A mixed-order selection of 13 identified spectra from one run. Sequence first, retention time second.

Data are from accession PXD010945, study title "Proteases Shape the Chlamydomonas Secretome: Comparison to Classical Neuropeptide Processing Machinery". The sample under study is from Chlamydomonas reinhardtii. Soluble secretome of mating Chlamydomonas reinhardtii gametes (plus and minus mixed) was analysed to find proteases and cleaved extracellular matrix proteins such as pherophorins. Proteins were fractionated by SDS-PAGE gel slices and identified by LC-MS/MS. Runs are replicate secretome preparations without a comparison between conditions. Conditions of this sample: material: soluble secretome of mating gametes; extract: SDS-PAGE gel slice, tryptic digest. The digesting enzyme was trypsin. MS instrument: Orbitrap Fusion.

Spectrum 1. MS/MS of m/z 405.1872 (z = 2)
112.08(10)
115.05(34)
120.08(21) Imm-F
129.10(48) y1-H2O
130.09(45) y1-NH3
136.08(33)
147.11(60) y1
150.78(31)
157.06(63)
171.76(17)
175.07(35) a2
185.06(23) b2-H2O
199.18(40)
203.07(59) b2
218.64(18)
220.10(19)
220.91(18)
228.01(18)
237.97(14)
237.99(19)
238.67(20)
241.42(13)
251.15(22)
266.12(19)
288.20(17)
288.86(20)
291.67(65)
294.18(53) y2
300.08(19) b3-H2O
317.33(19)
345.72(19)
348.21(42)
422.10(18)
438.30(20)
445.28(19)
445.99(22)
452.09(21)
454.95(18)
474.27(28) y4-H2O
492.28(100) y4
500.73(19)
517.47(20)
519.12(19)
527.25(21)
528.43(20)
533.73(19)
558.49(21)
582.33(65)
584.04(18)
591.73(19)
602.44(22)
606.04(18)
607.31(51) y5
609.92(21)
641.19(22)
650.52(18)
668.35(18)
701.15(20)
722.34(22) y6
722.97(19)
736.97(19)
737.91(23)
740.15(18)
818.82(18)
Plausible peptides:
1. SDDPTFK | very strong, 99%
Elution time: 26.5 minutes

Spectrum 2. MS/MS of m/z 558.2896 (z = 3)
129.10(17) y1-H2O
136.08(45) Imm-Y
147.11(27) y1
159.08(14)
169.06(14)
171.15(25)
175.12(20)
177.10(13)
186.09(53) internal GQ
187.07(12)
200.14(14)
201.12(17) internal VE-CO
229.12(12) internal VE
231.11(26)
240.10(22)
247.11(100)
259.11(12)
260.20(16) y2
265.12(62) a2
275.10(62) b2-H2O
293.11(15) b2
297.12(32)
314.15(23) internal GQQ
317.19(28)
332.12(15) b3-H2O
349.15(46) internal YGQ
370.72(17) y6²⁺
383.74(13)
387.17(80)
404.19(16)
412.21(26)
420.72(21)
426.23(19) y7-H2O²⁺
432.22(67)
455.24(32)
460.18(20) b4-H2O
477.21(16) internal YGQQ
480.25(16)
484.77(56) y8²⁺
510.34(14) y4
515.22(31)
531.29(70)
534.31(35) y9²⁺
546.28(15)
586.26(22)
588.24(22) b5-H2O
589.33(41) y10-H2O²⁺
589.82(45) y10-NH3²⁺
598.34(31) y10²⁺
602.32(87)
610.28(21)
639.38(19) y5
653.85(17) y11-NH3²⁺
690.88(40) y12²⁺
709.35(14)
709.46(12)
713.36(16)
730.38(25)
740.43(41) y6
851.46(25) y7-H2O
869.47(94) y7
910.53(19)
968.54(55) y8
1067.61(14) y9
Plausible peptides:
1. EYGQQVVETEHLLK | very strong, 99%
Elution time: 71.7 minutes

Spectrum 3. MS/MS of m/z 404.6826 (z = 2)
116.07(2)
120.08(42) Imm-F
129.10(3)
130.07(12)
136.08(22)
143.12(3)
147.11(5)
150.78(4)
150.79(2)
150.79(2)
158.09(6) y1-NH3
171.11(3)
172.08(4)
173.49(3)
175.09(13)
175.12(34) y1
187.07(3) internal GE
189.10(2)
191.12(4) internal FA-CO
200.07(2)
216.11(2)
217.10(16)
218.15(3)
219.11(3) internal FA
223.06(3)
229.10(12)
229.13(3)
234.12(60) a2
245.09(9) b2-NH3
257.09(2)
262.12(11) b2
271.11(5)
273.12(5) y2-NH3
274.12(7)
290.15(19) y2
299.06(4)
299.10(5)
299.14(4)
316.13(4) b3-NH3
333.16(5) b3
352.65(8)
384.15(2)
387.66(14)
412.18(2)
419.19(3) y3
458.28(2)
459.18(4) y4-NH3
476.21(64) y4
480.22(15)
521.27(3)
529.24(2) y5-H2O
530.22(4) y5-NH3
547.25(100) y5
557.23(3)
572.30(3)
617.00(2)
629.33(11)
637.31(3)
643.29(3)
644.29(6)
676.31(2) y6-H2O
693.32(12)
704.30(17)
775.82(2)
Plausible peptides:
1. NFAGEDR | very strong, 99%
Elution time: 19.0 minutes

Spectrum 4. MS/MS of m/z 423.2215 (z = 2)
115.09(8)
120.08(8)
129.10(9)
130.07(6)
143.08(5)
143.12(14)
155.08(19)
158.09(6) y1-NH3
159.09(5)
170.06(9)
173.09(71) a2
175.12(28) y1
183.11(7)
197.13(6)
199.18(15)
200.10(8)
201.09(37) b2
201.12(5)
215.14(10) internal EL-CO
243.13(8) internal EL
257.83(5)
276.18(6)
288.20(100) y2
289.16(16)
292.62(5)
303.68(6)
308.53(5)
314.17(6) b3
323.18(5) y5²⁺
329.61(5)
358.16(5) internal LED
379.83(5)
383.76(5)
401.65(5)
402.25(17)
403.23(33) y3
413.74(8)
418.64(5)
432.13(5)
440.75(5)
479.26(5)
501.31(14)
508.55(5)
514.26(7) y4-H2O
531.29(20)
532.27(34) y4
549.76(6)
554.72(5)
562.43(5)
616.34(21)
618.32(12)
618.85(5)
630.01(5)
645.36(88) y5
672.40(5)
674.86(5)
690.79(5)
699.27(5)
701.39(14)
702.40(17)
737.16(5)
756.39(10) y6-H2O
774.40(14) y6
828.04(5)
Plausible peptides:
1. AELEDLR | very strong, 99%
Elution time: 46.3 minutes

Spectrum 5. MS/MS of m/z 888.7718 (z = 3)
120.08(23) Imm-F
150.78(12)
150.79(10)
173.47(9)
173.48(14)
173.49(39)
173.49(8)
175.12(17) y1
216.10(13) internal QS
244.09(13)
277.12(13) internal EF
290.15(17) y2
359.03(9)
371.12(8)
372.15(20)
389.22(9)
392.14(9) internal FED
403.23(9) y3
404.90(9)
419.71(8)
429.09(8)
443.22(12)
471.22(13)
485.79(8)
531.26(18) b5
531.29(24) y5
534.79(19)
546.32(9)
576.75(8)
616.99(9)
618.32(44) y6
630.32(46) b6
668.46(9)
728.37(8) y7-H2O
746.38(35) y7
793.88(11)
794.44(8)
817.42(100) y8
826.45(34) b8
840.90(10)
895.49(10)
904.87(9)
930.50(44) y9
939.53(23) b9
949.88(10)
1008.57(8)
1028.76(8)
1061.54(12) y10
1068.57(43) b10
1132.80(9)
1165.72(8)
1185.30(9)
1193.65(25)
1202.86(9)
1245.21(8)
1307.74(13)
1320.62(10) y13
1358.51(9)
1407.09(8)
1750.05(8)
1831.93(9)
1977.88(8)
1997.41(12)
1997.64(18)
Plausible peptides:
1. TPFGQVPVLEFEDGSMLAQSGAIDR | very strong, 99%
Probable co-eluting peptide: NEAGVLGQITTFLGTQK/2 at m/z 888.98, with b2 244.09, b4 372.15, b5 471.22, y5 546.32, y7 794.44, y8 895.49, y9 1008.57, y11 1193.65
Elution time: 115.6 minutes

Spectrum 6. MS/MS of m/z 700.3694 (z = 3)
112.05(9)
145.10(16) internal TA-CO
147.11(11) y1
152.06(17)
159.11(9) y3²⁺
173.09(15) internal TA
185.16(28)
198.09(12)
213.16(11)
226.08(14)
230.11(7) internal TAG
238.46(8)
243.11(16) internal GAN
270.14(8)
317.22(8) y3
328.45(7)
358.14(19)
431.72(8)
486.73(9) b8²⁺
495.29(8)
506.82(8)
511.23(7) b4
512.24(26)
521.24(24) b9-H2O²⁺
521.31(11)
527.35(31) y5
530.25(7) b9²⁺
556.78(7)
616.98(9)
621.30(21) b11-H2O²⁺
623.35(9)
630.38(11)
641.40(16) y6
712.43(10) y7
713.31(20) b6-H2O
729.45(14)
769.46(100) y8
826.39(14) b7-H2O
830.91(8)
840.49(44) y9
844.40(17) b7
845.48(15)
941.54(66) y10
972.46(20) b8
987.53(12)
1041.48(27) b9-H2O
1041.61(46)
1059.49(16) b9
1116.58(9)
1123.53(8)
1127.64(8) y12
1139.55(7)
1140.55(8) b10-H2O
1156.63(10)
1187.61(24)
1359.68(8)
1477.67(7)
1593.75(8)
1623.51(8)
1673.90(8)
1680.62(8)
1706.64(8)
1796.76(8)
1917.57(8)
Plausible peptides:
1. EMIHYGLQSVTAGANPIAVK | very strong, 99%
Probable co-eluting peptide: VLAEEEVVELAAK/2 at m/z 700.39, with b2 213.16, y6 630.38, y7 729.45, y9 987.53, y10 1116.58, y11 1187.61
Elution time: 88.5 minutes

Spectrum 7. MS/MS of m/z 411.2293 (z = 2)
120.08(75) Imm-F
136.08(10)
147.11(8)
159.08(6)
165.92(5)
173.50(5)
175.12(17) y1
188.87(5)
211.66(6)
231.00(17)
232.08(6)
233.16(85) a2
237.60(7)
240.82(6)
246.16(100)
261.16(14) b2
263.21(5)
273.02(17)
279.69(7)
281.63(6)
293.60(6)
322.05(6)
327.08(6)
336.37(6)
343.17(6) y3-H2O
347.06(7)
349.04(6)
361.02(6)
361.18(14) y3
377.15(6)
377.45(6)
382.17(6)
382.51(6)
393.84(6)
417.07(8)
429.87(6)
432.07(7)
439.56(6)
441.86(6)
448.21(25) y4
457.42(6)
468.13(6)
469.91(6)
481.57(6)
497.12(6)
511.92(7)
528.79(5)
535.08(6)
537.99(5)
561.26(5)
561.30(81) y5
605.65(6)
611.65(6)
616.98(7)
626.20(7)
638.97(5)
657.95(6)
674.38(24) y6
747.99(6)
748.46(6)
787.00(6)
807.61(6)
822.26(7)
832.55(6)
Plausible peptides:
1. FLLSEGR | very strong, 98%
Elution time: 62.3 minutes

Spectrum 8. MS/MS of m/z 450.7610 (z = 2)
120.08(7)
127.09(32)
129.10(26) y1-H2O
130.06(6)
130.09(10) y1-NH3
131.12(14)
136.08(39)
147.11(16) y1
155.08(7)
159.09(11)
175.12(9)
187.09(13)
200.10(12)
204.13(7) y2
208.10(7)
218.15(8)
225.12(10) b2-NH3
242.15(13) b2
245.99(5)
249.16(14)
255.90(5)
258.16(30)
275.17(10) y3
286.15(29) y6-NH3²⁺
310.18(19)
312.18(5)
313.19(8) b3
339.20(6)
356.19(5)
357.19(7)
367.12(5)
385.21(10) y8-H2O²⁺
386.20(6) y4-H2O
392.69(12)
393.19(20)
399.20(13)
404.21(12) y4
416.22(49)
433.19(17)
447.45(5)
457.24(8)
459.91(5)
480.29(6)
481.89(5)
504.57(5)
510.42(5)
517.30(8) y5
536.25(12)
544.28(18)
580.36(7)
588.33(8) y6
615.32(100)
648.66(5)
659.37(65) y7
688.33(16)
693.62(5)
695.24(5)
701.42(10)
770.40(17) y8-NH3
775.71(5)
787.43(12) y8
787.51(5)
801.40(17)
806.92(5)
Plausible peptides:
1. IQAAIEAGK | very strong, 99%
Elution time: 33.8 minutes

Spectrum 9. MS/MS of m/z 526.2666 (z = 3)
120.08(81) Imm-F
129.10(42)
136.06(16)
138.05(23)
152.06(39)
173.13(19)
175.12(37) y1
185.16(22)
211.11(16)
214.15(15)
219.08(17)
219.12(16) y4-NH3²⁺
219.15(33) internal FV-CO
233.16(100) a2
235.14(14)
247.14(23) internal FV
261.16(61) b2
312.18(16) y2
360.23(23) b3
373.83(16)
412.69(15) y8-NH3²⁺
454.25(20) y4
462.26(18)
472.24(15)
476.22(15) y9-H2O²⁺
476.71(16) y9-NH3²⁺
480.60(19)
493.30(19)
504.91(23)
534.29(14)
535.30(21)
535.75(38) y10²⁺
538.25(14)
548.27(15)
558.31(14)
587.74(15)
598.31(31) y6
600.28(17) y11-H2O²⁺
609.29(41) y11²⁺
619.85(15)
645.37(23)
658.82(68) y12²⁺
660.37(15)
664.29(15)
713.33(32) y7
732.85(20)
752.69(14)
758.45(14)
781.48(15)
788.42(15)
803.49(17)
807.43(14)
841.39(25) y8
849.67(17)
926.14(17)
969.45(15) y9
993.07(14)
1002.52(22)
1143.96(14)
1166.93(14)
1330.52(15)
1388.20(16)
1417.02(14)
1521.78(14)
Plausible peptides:
1. LFVFTQQDGSAAHR | very strong, 99%
Elution time: 70.0 minutes

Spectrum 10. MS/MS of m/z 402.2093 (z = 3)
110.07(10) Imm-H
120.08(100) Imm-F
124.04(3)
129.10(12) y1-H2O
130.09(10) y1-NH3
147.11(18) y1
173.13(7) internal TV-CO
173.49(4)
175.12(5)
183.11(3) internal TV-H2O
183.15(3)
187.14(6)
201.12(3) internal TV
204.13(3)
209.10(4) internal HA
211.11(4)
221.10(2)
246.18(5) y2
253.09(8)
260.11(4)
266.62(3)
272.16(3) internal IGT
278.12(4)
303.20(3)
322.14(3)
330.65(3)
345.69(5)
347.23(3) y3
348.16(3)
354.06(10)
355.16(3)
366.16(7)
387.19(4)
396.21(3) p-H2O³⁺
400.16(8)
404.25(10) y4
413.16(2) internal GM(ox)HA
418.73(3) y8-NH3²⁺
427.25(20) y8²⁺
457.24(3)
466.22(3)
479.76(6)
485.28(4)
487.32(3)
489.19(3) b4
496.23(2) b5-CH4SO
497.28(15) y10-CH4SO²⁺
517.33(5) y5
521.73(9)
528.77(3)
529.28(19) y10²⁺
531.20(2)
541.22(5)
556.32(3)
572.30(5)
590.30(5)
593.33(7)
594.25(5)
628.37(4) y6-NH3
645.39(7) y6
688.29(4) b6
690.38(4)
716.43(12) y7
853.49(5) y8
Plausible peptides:
1. FGM(ox)HAQIGTVK | very strong, 99%
Elution time: 37.6 minutes

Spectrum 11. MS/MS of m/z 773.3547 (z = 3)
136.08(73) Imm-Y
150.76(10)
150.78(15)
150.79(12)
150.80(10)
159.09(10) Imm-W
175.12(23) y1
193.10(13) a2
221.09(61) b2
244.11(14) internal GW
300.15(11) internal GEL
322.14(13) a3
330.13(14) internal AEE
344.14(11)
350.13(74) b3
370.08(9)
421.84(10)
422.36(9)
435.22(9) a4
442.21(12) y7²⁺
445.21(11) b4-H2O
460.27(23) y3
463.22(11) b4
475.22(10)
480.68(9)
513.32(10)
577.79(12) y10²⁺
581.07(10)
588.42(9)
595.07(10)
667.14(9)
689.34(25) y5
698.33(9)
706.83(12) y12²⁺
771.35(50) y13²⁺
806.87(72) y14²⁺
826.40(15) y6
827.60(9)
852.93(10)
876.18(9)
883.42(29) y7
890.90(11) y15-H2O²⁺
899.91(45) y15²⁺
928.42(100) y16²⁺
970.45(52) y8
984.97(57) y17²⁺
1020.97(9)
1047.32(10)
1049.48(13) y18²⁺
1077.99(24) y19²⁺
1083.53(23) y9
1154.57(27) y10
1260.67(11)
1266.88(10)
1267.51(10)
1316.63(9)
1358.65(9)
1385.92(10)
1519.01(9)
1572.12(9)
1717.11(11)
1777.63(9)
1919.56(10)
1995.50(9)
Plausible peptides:
1. YGELGWAEEEALSGHNDWVR | very strong, 99%
Elution time: 102.7 minutes

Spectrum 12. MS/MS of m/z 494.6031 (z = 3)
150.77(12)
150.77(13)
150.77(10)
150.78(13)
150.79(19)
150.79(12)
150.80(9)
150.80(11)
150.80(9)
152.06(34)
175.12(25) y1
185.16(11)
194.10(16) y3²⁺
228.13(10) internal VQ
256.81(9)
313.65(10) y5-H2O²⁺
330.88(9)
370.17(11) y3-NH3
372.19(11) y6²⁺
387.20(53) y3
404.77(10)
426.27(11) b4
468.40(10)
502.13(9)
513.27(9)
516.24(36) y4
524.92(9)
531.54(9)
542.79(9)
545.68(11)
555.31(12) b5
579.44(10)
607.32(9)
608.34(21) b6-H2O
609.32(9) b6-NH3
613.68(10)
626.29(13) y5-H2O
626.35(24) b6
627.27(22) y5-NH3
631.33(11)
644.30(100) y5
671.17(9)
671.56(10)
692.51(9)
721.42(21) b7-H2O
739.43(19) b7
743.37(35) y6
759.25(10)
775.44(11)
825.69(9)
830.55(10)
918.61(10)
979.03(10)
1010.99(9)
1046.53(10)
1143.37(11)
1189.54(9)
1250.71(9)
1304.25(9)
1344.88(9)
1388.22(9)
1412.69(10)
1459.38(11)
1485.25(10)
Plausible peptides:
1. QALLEALVQEPDR | very strong, 99%
Elution time: 98.9 minutes

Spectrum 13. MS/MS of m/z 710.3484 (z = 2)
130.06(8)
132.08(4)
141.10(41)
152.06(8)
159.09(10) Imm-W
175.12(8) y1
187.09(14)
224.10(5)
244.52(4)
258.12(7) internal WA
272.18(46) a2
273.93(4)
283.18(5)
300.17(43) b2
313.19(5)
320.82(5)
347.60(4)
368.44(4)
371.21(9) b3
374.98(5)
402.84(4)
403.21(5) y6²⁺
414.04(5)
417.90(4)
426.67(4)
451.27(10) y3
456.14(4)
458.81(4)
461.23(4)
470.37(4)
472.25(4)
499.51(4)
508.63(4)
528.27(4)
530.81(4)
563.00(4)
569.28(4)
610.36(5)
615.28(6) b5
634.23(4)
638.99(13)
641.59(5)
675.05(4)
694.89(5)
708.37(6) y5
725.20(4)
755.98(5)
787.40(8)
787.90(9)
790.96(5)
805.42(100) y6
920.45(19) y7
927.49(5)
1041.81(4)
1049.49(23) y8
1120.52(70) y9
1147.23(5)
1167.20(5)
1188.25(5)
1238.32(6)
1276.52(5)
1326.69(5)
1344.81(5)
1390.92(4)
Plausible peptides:
1. LWAEDPQEYIR | very strong, 99%
Elution time: 86.9 minutes